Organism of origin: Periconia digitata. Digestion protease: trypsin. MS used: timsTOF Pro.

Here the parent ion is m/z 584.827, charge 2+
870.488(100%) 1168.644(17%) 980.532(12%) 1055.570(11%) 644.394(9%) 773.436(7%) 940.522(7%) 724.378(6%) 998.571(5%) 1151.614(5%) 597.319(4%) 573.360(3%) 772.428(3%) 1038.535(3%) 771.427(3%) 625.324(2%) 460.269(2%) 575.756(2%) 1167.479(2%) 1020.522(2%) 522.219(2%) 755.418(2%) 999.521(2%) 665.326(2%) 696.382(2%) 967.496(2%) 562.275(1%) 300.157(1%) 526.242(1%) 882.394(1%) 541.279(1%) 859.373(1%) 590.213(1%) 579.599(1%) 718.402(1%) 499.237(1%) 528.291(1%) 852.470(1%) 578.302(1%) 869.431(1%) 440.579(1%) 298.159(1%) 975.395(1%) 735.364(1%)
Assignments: [(460.269, "y(4)"), (573.360, "y(5)"), (644.394, "y(6)"), (773.436, "y(7)"), (870.488, "y(8)"), (1055.570, "y(10)"), (528.291, "y(10)^2+"), (755.418, "y(7)-18"), (852.470, "y(8)-18"), (980.532, "y(9)-18"), (1038.535, "y(10)-17")]
Likeliest peptide: IGQPEALDVVK
Confidence in the match: 0.99
Could also be: nothing close
Modified residues: none
Elemental formula: C52H89N13O17
Theoretical neutral mass: 1167.6499 Da
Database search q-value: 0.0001
Protein match: Replication protein A subunit (PDIGIT_LOCUS8248, A0A9W4UHV7)
Position in protein: 113-123
Species: Periconia digitata
Residues the ladder does not order: G2-Q3, D8-K11